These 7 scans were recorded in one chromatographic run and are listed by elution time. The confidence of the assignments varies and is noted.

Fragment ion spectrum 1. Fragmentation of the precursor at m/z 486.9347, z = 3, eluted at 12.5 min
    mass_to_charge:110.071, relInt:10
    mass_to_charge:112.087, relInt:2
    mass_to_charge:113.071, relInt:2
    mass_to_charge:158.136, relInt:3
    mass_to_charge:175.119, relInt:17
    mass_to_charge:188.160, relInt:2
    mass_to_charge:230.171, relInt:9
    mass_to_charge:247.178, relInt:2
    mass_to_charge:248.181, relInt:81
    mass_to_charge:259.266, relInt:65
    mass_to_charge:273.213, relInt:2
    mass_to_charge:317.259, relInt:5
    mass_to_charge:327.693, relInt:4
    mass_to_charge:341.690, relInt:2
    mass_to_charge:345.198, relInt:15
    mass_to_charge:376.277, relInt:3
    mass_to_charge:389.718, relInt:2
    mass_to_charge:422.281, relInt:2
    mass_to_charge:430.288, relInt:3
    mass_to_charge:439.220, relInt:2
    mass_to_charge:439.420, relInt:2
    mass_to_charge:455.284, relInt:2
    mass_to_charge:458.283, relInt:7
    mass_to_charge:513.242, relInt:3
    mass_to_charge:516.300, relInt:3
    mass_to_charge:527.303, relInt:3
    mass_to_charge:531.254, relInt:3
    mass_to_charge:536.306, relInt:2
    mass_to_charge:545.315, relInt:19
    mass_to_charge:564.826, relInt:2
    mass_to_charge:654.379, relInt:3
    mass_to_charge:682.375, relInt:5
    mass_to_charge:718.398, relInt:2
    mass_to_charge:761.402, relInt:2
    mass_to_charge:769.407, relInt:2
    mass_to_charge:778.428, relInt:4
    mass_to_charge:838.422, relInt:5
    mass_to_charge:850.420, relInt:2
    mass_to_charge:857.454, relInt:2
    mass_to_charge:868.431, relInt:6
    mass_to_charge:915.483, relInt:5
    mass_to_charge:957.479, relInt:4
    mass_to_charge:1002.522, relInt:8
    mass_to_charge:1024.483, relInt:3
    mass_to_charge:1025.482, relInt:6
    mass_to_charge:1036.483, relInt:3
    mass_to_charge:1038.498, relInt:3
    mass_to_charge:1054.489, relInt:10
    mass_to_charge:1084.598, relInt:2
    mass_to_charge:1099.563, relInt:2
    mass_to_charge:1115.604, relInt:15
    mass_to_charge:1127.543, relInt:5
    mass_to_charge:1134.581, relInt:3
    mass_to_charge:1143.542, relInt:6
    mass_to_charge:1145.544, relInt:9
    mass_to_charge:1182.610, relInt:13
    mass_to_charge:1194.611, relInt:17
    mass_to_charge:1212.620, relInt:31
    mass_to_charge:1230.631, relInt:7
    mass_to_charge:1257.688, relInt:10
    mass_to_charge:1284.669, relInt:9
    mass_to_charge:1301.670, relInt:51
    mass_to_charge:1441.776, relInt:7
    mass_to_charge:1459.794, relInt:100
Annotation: none
Top candidate: unknown

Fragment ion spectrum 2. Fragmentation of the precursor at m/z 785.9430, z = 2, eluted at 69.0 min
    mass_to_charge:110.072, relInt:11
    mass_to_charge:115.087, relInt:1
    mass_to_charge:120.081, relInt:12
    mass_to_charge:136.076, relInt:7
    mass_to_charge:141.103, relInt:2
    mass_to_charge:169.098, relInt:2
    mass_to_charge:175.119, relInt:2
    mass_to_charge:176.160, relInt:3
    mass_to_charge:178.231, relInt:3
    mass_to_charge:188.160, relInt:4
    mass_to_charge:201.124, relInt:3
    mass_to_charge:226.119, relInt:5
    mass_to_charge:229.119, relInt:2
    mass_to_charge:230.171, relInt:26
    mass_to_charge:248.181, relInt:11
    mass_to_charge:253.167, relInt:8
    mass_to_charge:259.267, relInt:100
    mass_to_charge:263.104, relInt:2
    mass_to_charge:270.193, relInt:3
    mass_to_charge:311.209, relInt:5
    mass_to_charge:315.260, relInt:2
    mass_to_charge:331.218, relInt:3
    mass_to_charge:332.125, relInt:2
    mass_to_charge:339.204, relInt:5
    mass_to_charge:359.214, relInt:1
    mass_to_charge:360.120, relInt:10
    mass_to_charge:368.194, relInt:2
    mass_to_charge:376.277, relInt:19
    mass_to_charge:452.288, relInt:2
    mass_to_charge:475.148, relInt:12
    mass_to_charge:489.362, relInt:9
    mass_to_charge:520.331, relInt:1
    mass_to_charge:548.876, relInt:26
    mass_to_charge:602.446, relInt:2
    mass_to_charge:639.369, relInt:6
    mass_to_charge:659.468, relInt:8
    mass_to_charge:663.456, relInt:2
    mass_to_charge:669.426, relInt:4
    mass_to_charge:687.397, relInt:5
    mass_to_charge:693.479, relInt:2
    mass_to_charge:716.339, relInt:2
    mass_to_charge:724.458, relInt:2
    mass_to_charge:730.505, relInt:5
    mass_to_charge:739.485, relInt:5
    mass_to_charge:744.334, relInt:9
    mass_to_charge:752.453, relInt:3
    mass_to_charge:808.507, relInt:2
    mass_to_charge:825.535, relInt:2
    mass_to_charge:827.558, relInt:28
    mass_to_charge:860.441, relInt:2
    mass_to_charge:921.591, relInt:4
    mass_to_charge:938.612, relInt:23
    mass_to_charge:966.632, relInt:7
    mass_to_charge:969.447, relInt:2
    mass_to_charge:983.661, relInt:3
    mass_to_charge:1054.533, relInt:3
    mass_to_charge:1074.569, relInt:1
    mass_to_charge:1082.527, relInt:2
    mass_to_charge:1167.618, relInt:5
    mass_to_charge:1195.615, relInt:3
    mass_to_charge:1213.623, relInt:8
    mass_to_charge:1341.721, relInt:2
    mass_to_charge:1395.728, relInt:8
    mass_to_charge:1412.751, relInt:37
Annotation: none
Top candidate: no peptide assigned

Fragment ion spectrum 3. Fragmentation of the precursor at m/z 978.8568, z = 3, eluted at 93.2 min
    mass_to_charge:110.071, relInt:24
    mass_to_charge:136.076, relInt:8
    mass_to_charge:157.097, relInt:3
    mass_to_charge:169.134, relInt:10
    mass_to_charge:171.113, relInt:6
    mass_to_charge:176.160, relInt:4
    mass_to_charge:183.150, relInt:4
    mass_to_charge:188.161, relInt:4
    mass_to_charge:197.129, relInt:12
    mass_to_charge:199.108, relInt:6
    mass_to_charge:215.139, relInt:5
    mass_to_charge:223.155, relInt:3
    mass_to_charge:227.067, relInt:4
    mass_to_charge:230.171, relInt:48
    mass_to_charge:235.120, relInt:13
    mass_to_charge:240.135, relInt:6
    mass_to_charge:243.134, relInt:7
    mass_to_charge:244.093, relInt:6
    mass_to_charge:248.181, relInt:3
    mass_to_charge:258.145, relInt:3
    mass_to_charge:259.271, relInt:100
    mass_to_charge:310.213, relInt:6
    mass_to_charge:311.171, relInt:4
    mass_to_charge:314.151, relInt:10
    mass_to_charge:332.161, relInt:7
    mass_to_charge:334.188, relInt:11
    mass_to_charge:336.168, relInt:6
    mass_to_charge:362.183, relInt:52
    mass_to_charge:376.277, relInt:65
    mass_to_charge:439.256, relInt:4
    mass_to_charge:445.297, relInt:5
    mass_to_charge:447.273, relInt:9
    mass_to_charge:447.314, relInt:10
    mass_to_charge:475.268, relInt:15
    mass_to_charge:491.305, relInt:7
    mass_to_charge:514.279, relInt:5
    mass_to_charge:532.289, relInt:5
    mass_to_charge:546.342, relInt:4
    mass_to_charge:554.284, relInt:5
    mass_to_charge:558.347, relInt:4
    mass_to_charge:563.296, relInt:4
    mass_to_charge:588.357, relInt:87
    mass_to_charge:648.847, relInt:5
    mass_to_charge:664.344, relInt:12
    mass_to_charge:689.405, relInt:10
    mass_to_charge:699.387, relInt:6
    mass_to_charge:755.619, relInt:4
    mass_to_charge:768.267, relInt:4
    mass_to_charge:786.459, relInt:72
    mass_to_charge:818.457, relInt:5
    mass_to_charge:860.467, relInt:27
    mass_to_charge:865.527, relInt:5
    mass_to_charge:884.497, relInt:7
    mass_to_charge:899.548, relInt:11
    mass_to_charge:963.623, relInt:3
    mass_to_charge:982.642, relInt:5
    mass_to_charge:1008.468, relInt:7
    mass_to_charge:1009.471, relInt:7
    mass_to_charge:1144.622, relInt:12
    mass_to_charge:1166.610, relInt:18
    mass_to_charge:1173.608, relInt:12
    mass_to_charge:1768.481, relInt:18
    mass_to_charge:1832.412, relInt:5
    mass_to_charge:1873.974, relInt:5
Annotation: none
Top candidate: no confident match

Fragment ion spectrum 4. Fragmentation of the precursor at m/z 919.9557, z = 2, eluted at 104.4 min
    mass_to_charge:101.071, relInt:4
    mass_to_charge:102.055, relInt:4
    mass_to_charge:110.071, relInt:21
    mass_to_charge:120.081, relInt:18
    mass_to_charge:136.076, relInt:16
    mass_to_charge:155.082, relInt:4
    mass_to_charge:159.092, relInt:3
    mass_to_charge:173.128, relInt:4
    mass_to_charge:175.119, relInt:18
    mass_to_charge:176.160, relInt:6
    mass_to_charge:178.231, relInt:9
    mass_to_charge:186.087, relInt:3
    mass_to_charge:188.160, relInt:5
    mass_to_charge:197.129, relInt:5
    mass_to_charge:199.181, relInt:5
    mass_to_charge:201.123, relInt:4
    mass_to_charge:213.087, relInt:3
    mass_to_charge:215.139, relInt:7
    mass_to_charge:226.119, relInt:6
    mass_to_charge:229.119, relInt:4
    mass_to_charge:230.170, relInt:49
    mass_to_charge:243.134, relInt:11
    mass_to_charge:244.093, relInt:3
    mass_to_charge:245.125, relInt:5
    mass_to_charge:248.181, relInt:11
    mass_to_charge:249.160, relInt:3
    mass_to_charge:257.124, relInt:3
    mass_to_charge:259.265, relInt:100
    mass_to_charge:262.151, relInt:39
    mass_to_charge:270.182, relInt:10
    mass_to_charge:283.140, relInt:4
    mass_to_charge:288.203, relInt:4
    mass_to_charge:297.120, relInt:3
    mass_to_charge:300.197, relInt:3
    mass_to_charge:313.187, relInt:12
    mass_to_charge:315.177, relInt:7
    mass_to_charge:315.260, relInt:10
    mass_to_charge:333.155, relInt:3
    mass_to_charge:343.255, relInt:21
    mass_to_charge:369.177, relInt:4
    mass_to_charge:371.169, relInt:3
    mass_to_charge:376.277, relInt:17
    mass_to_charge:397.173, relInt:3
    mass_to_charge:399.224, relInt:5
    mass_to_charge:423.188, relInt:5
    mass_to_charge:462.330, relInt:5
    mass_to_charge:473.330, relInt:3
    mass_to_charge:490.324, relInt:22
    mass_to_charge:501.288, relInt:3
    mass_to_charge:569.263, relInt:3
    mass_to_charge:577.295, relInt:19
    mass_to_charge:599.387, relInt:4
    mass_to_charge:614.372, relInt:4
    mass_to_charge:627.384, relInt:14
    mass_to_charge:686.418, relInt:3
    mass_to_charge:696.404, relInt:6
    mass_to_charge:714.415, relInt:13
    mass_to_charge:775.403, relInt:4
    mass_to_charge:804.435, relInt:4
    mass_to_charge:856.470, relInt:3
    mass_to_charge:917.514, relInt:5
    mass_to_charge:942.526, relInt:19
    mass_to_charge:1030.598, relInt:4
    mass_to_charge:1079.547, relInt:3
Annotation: none
Top candidate: not identified

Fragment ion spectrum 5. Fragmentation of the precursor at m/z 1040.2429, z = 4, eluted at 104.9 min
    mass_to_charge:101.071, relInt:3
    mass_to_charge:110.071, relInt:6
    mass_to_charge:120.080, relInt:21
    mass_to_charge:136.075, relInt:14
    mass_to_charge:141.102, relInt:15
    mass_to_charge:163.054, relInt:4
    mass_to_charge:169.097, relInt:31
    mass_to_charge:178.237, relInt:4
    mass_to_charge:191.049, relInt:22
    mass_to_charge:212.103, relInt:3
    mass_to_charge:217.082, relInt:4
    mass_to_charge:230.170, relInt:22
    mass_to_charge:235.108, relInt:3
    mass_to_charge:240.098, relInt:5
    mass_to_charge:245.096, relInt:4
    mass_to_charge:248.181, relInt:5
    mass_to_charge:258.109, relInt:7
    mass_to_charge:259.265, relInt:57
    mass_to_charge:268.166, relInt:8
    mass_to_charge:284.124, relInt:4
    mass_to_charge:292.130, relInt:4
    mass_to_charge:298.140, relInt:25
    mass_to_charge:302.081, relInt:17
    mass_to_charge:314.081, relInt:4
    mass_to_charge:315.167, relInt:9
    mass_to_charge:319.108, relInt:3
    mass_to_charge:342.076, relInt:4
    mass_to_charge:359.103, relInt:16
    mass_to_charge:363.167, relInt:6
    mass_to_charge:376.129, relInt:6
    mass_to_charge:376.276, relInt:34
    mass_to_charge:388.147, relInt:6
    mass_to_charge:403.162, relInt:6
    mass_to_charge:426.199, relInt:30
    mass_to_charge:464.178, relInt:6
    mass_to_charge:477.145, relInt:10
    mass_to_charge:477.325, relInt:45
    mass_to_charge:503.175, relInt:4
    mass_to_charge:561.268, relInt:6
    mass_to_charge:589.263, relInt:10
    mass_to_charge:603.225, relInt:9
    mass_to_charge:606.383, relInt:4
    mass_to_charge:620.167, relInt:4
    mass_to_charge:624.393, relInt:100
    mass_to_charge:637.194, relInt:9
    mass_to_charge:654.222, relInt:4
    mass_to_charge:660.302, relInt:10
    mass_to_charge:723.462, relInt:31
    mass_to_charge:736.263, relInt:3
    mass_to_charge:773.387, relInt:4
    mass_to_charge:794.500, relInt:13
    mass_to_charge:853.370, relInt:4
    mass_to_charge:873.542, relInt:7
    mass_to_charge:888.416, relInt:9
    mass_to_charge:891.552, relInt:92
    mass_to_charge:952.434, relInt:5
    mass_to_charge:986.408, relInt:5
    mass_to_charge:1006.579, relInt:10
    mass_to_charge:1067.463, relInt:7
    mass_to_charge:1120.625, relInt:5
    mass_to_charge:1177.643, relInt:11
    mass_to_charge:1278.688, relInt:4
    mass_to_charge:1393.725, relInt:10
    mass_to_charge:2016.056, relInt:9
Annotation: none
Top candidate: unassigned

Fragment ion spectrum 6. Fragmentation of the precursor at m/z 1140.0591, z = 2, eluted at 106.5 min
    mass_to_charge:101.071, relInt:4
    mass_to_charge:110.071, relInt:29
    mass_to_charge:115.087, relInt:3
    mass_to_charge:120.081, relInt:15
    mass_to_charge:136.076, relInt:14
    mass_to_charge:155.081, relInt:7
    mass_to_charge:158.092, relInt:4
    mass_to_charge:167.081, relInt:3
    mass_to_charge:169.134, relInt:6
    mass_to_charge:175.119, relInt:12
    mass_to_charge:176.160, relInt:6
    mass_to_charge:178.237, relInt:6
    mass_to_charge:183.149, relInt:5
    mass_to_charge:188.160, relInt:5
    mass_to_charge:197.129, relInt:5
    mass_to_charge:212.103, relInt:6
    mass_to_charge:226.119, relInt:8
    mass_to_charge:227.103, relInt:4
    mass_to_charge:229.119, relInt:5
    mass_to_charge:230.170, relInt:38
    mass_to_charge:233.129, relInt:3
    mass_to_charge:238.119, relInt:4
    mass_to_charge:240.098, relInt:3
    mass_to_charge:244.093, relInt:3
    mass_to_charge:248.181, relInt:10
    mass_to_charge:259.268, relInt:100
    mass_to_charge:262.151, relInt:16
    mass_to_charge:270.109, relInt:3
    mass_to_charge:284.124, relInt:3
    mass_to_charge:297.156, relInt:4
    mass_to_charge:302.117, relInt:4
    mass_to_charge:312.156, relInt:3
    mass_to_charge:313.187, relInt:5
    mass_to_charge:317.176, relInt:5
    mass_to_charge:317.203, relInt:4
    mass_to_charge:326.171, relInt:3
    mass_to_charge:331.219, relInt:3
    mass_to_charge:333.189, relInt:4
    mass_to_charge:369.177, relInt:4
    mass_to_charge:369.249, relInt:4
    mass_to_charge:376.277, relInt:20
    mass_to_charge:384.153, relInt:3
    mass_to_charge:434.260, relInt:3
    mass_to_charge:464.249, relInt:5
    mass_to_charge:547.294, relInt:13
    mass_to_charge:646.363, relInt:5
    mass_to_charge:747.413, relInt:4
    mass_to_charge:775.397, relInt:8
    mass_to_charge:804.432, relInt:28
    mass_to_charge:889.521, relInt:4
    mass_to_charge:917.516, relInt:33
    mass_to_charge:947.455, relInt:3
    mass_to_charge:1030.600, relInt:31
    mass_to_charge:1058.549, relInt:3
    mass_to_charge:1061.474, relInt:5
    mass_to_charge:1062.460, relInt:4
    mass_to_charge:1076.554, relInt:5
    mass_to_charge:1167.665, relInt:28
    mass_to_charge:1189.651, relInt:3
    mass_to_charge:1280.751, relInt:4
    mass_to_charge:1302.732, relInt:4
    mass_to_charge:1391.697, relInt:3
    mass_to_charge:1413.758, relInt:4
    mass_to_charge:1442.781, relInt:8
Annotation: none
Top candidate: unknown

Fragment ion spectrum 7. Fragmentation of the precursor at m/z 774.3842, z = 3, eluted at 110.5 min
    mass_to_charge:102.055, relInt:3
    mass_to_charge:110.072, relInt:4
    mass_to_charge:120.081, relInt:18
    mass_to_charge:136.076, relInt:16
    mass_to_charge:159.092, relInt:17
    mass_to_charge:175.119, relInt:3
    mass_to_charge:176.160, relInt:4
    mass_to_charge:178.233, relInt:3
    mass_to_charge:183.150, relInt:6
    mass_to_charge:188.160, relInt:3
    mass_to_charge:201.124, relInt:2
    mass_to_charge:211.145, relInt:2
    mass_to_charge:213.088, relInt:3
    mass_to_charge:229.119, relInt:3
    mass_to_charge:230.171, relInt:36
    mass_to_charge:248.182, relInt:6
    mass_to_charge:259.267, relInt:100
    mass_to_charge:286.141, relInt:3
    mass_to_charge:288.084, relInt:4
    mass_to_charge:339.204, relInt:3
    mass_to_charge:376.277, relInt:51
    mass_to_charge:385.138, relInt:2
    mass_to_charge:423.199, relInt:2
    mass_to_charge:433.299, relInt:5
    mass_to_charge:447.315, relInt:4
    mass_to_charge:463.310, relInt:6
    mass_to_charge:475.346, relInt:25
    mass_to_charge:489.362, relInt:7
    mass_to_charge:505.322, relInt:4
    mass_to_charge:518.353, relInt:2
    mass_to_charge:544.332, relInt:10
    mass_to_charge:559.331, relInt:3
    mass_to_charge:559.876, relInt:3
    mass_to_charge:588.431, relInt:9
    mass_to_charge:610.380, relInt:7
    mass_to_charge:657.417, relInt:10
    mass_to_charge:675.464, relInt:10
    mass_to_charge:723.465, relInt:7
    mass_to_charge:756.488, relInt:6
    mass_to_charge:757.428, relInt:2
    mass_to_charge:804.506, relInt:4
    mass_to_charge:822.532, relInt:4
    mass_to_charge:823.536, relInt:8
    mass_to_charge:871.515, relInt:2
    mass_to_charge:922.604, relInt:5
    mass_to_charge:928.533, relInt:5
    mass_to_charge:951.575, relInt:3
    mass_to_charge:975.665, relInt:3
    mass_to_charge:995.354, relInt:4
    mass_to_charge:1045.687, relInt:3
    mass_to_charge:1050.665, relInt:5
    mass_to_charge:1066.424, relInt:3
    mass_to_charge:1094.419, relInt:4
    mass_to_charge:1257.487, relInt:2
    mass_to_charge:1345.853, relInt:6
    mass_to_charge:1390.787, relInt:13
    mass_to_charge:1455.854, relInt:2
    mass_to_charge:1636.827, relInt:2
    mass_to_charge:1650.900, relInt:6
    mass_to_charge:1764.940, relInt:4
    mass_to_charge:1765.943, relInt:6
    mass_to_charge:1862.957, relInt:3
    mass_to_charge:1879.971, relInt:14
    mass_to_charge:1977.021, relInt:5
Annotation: none
Top candidate: unassigned

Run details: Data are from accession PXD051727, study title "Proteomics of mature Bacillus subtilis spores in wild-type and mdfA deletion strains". Sample origin: Bacillus subtilis PY79. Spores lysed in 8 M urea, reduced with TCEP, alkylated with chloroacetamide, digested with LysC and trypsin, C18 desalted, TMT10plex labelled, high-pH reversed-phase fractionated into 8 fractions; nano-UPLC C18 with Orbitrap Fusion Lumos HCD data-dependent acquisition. Digestion was done with trypsin.